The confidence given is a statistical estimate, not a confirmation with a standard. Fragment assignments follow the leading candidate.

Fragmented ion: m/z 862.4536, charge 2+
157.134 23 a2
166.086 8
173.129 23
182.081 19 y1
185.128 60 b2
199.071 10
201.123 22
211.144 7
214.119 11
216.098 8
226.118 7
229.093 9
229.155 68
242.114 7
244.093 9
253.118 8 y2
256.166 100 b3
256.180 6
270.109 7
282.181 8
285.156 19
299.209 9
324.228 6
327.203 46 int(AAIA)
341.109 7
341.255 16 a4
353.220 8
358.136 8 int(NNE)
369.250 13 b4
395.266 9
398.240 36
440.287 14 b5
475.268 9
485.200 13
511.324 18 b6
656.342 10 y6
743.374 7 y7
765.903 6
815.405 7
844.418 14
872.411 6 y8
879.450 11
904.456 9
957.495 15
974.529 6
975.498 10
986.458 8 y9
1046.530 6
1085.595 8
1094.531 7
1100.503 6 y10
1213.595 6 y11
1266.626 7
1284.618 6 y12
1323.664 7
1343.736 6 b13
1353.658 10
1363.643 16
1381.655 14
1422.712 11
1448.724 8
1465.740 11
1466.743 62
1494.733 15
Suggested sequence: IAAIAALNNESKFAGAY
Certainty: 0.99
Could also be: none in contention
Mods: none | Formula: C78H122N20O24 | Calculated monoisotopic mass: 1722.8941 Da | Matched intensity: 39% | Bond coverage: 13 of 16 | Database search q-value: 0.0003

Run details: The sample comes from Caenorhabditis elegans. Conditions of this sample: strain: syp-4::ha(ie29); gfp::cosa-1(meIs8); genotype: HA-tagged SYP-4, GFP-tagged COSA-1; material: meiotic nuclei from germline; time: young adult (48 hours after L1); medium: peptone-enriched nematode growth medium with E. coli OP50; treatment: bait: anti-HA antibody (SYP-4::HA); extract: anti-HA immunoprecipitation, in-gel digestion. The protease used was chymotrypsin.